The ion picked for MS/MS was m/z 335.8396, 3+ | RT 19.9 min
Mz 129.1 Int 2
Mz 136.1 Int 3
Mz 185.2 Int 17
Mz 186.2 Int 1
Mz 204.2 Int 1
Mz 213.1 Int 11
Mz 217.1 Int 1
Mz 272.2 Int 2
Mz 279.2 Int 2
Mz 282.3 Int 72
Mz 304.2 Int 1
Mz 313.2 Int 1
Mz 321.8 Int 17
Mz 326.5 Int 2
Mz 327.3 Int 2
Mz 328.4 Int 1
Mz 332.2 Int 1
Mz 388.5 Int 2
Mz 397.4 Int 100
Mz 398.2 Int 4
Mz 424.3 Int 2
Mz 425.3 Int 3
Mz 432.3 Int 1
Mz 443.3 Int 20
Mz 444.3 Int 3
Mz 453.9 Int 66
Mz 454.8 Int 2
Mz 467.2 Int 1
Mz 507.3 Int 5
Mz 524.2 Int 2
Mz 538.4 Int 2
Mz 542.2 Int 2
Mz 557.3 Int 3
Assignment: VIDDMKER, 99%
Mods: none
Calculated monoisotopic mass: 1004.4961 Da
Precursor error: +0.9 ppm
Bonds covered: 3 of 7
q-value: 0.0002
Source protein: 2-hydroxyacyl-CoA dehydratase (CD630_17490, Q186V7)
Residues whose order the peaks leave open: M5-R8
Peaks accounted for: a2 = 185.2 | b2 = 213.1 | y4(2+) = 282.3 | y6(2+) = 397.4 | b4-H2O = 425.3 | b4 = 443.3 | b4 iso1 = 444.3 | y7(2+) = 453.9

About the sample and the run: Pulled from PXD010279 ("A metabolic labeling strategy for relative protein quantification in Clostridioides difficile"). The sample was taken from Clostridioides difficile 630. Conditions of this sample: strain: 630Δerm; material: cells; extract: cytosolic protein fraction; medium: brain heart infusion (BHI) complex medium; time: late exponential phase; internal standard: 15N-labelled cells grown on 15N-CDCM. The digesting enzyme was trypsin. MS instrument: LTQ Orbitrap Velos | fragmentation: CID. Fragments were measured at unit resolution, so match them within 0.5 m/z.